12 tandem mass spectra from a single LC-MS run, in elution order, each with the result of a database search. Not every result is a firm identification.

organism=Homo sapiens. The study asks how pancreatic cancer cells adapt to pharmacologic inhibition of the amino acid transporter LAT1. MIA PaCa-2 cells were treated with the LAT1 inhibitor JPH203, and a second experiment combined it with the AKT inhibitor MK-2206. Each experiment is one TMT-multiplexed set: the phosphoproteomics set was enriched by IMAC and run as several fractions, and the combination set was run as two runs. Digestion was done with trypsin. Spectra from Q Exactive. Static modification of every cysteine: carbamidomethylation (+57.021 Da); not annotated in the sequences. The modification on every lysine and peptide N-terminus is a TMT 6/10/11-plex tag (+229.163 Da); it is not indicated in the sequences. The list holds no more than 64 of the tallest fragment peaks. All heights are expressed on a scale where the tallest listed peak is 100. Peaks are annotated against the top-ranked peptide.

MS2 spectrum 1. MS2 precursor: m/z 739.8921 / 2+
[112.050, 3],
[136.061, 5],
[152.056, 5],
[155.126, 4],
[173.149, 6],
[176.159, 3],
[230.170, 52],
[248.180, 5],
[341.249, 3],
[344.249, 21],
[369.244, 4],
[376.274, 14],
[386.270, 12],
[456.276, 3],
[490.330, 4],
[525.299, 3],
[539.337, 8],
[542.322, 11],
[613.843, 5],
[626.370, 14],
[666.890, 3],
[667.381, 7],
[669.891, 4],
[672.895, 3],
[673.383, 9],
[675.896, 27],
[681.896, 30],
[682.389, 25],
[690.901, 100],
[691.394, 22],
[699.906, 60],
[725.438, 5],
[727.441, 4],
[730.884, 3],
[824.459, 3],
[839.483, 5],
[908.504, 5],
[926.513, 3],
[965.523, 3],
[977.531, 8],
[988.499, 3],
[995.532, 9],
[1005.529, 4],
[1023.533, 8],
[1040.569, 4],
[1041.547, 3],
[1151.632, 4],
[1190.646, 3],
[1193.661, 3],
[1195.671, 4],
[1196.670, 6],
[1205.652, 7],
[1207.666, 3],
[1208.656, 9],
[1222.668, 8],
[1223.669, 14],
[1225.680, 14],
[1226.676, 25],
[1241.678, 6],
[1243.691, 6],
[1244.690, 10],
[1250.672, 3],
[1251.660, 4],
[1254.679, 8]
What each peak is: intact tag at 230.170 | y1 at 376.274 | b1 at 386.270 | b2-NH3 at 456.276 | y2 at 539.337 | b3-H3PO4 at 542.322 | y3 at 626.370 | precursor-H3PO4^2 at 690.901 | y4 at 725.438 | precursor-H2O^2 at 730.884 | y5 at 839.483 | y6-H3PO4 at 908.504 | y7-H3PO4 at 995.532 | b7-H3PO4 at 1005.529
Rank 1: RSS[+79.9663]NVSYK
Match probability: 0.90
Other contenders: RS[+79.9663]SNVSYK (confidence 0.10)
Localization is not certain.
Elemental formula: C55[13C]8H106N15[15N]2O21P; Precursor mass error: +0.0 ppm; Cleavages seen: 6 of 7

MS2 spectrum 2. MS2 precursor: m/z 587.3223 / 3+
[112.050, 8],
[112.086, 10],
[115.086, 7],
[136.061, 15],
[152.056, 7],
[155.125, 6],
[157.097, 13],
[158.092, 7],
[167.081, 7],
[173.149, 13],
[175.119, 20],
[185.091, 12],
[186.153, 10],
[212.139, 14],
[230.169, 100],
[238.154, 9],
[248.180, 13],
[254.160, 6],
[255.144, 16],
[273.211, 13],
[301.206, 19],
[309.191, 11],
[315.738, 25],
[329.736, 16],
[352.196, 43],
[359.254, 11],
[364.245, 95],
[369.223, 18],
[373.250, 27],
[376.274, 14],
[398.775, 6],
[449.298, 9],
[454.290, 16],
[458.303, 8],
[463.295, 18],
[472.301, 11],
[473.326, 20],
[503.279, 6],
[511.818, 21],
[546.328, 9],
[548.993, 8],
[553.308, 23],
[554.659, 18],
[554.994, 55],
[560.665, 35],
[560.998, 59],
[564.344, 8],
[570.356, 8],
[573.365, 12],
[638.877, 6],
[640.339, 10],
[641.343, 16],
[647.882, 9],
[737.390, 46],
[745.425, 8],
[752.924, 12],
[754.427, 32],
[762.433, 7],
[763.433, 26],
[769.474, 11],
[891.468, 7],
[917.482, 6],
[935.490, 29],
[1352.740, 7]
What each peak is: immonium R-NH3 at 112.086 | y1-NH3 at 158.092 | y1 at 175.119 | intact tag at 230.169 | y2-H2O at 254.160 | y2-NH3 at 255.144 | a1 at 273.211 | b1 at 301.206 | b2^2 at 329.736 | y3-NH3 at 352.196 | b3-H3PO4^2 at 364.245 | y3 at 369.223 | b5-H3PO4^2 at 463.295 | b5-H2O^2 at 503.279 | b6-H3PO4^2 at 511.818 | y5 at 553.308 | precursor-H3PO4^3 at 554.659 | y6 at 640.339 | y7 at 737.390 | y9-H2O at 917.482 | y9 at 935.490
Rank 1: AKS[+79.9663]PTPSPSPPR
Match probability: 0.95
Elemental formula: C69[13C]8H129N18[15N]2O24P; Precursor mass error: +0.9 ppm; Cleavages seen: 8 of 11; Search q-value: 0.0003

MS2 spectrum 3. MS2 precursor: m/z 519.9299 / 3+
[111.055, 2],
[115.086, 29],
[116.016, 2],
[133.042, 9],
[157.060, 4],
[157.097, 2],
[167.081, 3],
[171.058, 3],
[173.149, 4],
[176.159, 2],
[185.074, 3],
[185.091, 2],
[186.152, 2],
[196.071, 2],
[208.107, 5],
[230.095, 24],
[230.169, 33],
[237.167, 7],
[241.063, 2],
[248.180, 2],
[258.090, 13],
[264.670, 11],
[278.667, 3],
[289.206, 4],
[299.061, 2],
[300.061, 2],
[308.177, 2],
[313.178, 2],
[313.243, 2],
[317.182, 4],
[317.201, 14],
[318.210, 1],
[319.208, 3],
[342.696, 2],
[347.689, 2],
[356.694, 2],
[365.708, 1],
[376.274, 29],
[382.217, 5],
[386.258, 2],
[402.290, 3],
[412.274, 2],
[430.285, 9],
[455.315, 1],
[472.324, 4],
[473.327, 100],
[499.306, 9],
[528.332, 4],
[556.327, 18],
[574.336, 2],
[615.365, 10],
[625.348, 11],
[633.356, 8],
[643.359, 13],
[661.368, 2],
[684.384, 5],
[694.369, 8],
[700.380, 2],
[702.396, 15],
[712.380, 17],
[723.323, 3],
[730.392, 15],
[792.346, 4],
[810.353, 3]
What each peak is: immonium C(cam) at 133.042 | int SP-CO at 157.097 | int SP-H2O at 167.081 | int SP at 185.091 | int PC-CO at 230.095 | intact tag at 230.169 | y2^2 at 237.167 | int PC at 258.090 | a1 at 289.206 | y3^2 at 317.182 | b1 at 317.201 | y4^2 at 365.708 | y1 at 376.274 | a2 at 402.290 | b2-H2O at 412.274 | b2 at 430.285 | y2-H2O at 455.315 | y2 at 473.327 | b3-H3PO4 at 499.306 | b4-H3PO4 at 556.327 | y3 at 633.356 | b5-H3PO4 at 643.359 | b5-H2O at 723.323 | b6-H3PO4 at 730.392 | b6-H2O at 810.353
Rank 1: SLS[+79.9663]GSSPCPK
Match probability: 0.60
Other contenders: SLSGSS[+79.9663]PCPK (confidence 0.30); SLSGS[+79.9663]SPCPK (confidence 0.05)
Localization is not certain.

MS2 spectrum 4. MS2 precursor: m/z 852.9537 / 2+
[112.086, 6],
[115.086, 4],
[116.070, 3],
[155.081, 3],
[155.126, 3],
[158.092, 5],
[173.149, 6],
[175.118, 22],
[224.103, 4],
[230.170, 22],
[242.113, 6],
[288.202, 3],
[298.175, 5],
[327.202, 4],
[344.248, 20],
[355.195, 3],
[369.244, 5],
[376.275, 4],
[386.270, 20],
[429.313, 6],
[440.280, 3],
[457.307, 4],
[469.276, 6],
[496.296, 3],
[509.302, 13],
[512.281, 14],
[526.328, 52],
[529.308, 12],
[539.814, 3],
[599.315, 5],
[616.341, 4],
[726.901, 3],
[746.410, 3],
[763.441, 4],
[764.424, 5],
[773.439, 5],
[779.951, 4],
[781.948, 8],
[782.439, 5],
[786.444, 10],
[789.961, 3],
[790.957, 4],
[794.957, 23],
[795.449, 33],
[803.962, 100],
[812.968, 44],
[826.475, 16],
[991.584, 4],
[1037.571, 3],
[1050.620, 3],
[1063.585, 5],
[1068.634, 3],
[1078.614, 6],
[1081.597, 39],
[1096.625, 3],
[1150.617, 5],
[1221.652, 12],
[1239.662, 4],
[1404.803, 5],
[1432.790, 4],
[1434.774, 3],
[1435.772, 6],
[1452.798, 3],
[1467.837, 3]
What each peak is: immonium R-NH3 at 112.086 | int PG at 155.081 | y1-NH3 at 158.092 | y1 at 175.118 | int SPG-H2O at 224.103 | intact tag at 230.170 | int SPG at 242.113 | y2 at 288.202 | int PLS at 298.175 | int LSPG at 355.195 | b1 at 386.270 | a2 at 429.313 | b2-NH3 at 440.280 | b2 at 457.307 | b8-H3PO4^2 at 496.296 | y5-NH3 at 512.281 | b3-H3PO4 at 526.328 | y5 at 529.308 | b9-H3PO4^2 at 539.814 | y6-NH3 at 599.315 | y6 at 616.341 | precursor-H3PO4^2 at 803.962 | y8 at 826.475 | b8-H3PO4 at 991.584 | y11-H2O at 1063.585 | b9-H3PO4 at 1078.614 | y11 at 1081.597 | y12-H3PO4 at 1150.617 | y13-H3PO4 at 1221.652
Rank 1: RAS[+79.9663]PGTPLSPGSLR
Match probability: 0.98
Elemental formula: C67[13C]4H123N21[15N]O24P; Precursor mass error: +0.3 ppm; Cleavages seen: 8 of 13; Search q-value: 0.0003

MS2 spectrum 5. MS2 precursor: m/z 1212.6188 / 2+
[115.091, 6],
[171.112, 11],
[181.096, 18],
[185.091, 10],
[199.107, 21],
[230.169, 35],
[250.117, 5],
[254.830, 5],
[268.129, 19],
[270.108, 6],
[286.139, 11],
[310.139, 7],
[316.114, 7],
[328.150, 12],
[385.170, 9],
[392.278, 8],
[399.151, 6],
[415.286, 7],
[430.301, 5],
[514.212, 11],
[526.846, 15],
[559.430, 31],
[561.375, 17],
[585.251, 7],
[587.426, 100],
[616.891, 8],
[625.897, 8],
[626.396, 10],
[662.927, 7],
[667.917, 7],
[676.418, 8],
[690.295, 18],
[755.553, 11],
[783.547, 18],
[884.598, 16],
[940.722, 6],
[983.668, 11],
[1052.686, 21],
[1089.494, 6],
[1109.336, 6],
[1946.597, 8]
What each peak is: int PT-CO at 171.112 | int PT-H2O at 181.096 | int SP at 185.091 | int PT at 199.107 | intact tag at 230.169 | int PTS-H2O at 268.129 | int PTS at 286.139 | int PTE-H2O at 310.139 | int EGE at 316.114 | int PTE at 328.150 | int PTEG at 385.170 | int PTEGE at 514.212 | a1 at 559.430 | int PTEGEA at 585.251 | b1 at 587.426 | b9-H3PO4^2 at 676.418 | y7 at 690.295 | a3 at 755.553 | b3 at 783.547 | b4 at 884.598 | b5 at 983.668 | b6-H3PO4 at 1052.686
Rank 1: KPVTVS[+79.9663]PTTPTSPTEGEAS
Match probability: 0.90
Elemental formula: C96[13C]8H173N22[15N]2O39P; Precursor mass error: -0.3 ppm; Cleavages seen: 5 of 18; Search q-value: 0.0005

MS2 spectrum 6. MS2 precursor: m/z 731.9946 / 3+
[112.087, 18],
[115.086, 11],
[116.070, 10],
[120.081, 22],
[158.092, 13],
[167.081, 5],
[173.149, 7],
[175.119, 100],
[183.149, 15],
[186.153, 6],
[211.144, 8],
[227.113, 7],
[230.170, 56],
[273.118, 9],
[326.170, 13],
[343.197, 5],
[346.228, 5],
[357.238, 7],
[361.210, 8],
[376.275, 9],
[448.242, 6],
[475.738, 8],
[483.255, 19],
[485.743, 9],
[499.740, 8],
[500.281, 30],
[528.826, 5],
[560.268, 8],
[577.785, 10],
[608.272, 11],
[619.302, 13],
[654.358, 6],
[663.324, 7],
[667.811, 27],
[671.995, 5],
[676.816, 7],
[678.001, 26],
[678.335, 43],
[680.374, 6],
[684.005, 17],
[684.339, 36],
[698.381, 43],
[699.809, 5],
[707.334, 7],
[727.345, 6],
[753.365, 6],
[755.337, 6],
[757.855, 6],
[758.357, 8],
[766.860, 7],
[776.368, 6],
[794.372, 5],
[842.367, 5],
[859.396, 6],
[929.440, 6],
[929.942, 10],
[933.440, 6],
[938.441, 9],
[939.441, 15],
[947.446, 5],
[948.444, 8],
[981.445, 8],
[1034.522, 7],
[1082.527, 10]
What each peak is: immonium R-NH3 at 112.087 | immonium F at 120.081 | y1-NH3 at 158.092 | y1 at 175.119 | intact tag at 230.170 | y2-NH3 at 273.118 | int PLD at 326.170 | b1 at 361.210 | b2 at 448.242 | y4-NH3 at 483.255 | b6^2 at 499.740 | y4 at 500.281 | b3 at 608.272 | y6-H2O at 680.374 | y6 at 698.381 | b10-H3PO4^2 at 699.809 | a4 at 727.345 | b4 at 755.337 | b5 at 842.367 | b6-NH3 at 981.445
Rank 1: MSCFSRPSM[+15.9949]S[+79.9663]PTPLDR
Match probability: 0.90
Other contenders: MSCFSRPS[+79.9663]M[+15.9949]SPTPLDR (confidence 0.10)
Localization is not certain.
Elemental formula: C85[13C]4H146N24[15N]O31PS3; Precursor mass error: -0.1 ppm; Cleavages seen: 9 of 15; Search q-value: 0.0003

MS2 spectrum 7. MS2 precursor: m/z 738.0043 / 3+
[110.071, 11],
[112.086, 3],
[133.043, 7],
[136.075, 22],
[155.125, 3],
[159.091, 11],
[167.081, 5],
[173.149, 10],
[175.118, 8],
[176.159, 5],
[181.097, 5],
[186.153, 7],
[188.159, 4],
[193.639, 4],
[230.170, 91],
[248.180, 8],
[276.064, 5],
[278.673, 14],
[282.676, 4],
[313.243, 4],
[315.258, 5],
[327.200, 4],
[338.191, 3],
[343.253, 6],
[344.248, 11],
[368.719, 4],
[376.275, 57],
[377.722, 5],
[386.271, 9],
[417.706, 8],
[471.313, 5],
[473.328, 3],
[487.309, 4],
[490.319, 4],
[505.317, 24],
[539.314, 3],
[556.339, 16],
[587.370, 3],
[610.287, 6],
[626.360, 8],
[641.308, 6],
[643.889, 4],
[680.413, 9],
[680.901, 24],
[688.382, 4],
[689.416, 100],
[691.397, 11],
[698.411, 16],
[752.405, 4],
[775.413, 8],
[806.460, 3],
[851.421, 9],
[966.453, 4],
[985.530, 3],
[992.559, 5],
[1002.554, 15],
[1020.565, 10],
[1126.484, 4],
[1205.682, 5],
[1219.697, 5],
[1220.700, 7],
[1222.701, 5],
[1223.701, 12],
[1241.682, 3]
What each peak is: immonium R-NH3 at 112.086 | immonium C(cam) at 133.043 | immonium Y at 136.075 | immonium W at 159.091 | b1^2 at 193.639 | intact tag at 230.170 | b3-H3PO4^2 at 278.673 | b4-H3PO4^2 at 327.200 | y1 at 376.275 | b5-H3PO4^2 at 377.722 | b1 at 386.271 | b5-H2O^2 at 417.706 | y2-H2O at 487.309 | y2 at 505.317 | b3-H3PO4 at 556.339 | y3 at 691.397 | y4 at 851.421 | y5 at 966.453 | y6 at 1126.484
Rank 1: RTS[+79.9663]PTAYCDCWEK
Match probability: 0.65
Other contenders: RT[+79.9663]SPTAYCDCWEK (confidence 0.30)
Localization is not certain.

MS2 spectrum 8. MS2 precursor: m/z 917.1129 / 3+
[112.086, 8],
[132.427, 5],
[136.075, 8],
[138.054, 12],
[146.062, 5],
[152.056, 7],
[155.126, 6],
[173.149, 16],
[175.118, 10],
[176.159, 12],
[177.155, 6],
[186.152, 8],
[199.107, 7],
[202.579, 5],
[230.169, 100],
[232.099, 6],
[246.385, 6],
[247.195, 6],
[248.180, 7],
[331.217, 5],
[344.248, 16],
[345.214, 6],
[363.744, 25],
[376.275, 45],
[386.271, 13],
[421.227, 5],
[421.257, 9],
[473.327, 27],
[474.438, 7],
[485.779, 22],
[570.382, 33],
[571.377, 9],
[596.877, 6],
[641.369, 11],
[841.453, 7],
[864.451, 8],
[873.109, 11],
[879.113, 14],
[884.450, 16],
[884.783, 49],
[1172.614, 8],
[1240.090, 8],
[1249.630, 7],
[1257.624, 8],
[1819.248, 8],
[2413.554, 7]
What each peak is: immonium R-NH3 at 112.086 | immonium Y at 136.075 | intact tag at 230.169 | y4^2 at 363.744 | y1 at 376.275 | b1 at 386.271 | b5-H3PO4^2 at 421.227 | y5^2 at 421.257 | y2 at 473.327 | y6^2 at 485.779 | y3 at 570.382 | b3-H3PO4 at 641.369 | b5-H3PO4 at 841.453 | precursor-H3PO4^3 at 884.450 | precursor-H3PO4^3 iso1 at 884.783 | y8 at 1172.614
Rank 1: RWS[+79.9663]AEVTSSTYSDEDRPPK
Match probability: 0.95
Elemental formula: C110[13C]8H184N29[15N]2O42P; Precursor mass error: +0.2 ppm; Cleavages seen: 8 of 18; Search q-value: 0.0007

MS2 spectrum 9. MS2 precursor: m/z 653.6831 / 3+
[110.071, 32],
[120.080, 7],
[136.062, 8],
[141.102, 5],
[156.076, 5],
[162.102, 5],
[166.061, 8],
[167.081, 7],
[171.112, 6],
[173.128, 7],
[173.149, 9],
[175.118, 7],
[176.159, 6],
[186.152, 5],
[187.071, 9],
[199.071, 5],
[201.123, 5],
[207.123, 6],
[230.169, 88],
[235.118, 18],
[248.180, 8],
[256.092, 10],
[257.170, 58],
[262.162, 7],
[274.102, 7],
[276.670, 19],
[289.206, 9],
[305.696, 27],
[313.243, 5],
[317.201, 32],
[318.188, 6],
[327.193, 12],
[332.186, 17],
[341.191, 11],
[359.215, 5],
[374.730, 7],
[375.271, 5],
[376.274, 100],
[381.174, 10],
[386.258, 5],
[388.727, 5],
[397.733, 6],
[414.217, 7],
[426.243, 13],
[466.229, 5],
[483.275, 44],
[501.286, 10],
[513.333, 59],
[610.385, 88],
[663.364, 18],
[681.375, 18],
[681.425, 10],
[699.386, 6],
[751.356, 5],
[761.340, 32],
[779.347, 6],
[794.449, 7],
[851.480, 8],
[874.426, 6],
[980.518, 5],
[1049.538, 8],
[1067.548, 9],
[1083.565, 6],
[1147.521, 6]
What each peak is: immonium H at 110.071 | int LG at 171.112 | int SL-CO at 173.128 | int GE at 187.071 | int SL at 201.123 | int PH-CO at 207.123 | intact tag at 230.169 | int PH at 235.118 | int GES-H2O at 256.092 | y2^2 at 257.170 | int GES at 274.102 | a1 at 289.206 | y3^2 at 305.696 | b1 at 317.201 | y1 at 376.274 | a2 at 386.258 | b3-H3PO4 at 483.275 | y2 at 513.333 | y3 at 610.385 | b5-H3PO4 at 681.375 | y4 at 681.425 | a5 at 751.356 | b5-H2O at 761.340 | b5 at 779.347 | b7-H3PO4 at 851.480 | b6-H2O at 874.426 | b8-H3PO4 at 980.518 | b9-H3PO4 at 1067.548 | b9-H2O at 1147.521
Rank 1: SPS[+79.9663]PTLGESLAPHK
Match probability: 0.90
Other contenders: SPSPT[+79.9663]LGESLAPHK (confidence 0.05)
Localization is not certain.
Elemental formula: C78[13C]8H142N19[15N]2O28P; Precursor mass error: -0.3 ppm; Cleavages seen: 6 of 13

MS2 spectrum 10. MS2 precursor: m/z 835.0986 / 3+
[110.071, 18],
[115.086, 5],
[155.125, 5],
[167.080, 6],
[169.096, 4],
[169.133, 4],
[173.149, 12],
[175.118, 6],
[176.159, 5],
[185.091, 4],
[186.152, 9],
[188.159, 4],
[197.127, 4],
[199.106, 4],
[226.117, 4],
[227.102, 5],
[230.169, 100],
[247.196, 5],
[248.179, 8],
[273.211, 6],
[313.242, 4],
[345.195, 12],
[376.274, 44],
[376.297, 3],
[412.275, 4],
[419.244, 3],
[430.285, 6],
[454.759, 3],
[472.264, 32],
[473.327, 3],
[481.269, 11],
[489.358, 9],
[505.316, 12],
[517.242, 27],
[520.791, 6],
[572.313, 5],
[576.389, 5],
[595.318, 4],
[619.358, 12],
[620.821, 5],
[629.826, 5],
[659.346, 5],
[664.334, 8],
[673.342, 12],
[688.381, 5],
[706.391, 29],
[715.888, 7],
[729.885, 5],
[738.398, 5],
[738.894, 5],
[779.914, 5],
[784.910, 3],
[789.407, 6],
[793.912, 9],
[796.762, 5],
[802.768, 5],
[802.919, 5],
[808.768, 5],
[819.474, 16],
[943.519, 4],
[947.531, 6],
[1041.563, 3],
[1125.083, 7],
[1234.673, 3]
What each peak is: intact tag at 230.169 | b1 at 345.195 | y1 at 376.274 | b5-H3PO4^2 at 472.264 | y2 at 505.316 | b3 at 517.242 | b6-H3PO4^2 at 520.791 | y3 at 619.358 | b8-H3PO4^2 at 629.826 | b9-H3PO4^2 at 673.342 | y4-H2O at 688.381 | y4 at 706.391 | b10-H3PO4^2 at 729.885 | b11-H3PO4^2 at 793.912 | y5 at 819.474 | b5-H3PO4 at 943.519 | y6 at 947.531 | y9 at 1234.673
Rank 1: DGDKS[+79.9663]PMSSLQISNEK
Match probability: 0.98
Elemental formula: C94[13C]12H179N23[15N]3O38PS; Precursor mass error: +3.8 ppm; Cleavages seen: 9 of 15; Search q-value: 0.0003

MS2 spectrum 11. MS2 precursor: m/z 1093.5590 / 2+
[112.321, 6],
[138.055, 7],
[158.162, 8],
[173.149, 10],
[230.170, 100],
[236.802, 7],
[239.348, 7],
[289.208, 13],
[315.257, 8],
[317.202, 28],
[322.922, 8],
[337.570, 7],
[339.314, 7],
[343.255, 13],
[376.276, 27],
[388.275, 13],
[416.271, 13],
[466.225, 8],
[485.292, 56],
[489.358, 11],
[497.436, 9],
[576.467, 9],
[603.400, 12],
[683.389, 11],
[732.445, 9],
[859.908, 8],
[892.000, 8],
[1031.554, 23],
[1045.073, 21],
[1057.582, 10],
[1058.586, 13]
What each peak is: intact tag at 230.170 | a1 at 289.208 | b1 at 317.202 | y1 at 376.276 | a2 at 388.275 | b2 at 416.271 | b3-H3PO4 at 485.292 | y2 at 489.358 | y3 at 603.400 | b5-H3PO4 at 683.389 | y4 at 732.445 | y7 at 1031.554 | b8-H3PO4 at 1057.582 | b8-H3PO4 iso1 at 1058.586
Rank 1: SVS[+79.9663]PTFLNPSDENLK
Match probability: 0.95
Elemental formula: C88[13C]8H155N20[15N]2O33P; Precursor mass error: -1.8 ppm; Cleavages seen: 7 of 14; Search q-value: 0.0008

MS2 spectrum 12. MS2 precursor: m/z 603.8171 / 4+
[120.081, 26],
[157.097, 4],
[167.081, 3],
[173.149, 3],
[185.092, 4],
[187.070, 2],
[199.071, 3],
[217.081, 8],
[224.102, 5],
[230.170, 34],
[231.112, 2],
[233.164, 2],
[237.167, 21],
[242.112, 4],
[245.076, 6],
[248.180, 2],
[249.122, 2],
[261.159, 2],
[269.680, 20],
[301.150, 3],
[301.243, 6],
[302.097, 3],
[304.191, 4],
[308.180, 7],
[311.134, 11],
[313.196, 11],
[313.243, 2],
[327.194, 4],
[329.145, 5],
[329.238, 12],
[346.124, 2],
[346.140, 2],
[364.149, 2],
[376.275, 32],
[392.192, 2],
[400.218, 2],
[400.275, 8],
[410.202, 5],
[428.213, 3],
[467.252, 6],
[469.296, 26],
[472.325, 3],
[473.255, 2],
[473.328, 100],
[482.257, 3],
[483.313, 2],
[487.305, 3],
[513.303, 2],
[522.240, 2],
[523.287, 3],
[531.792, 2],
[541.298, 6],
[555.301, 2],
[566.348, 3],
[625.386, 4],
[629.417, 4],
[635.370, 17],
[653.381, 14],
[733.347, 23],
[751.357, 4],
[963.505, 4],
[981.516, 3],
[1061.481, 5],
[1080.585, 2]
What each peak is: immonium F at 120.081 | int GV at 157.097 | int PS-H2O at 167.081 | int PS at 185.092 | int EG at 187.070 | int TD-H2O at 199.071 | int TD at 217.081 | int PSG-H2O at 224.102 | intact tag at 230.170 | int FT-H2O at 231.112 | int LF-CO at 233.164 | y2^2 at 237.167 | int PSG at 242.112 | int DE at 245.076 | int FT at 249.122 | int LF at 261.159 | a1 at 301.243 | int DEG at 302.097 | int SPSG at 329.145 | b1 at 329.238 | int TDE at 346.124 | int FTD-H2O at 346.140 | int FTD at 364.149 | y1 at 376.275 | b2 at 400.275 | int PSGSV at 428.213 | b3-H3PO4 at 469.296 | y2 at 473.328 | int PSGSVL at 541.298 | b4-H3PO4 at 566.348 | y4 at 629.417 | b5-H3PO4 at 653.381 | b5-H2O at 733.347 | b5 at 751.357 | b9-H3PO4 at 981.516 | b9-H2O at 1061.481 | b10-H3PO4 at 1080.585
Rank 1: VAS[+79.9663]PSPSGSVLFTDEGVPK
Match probability: 0.90
Other contenders: VASPS[+79.9663]PSGSVLFTDEGVPK (confidence 0.10)
Localization is not certain.
Elemental formula: C99[13C]8H173N22[15N]2O36P; Precursor mass error: +0.1 ppm; Cleavages seen: 6 of 18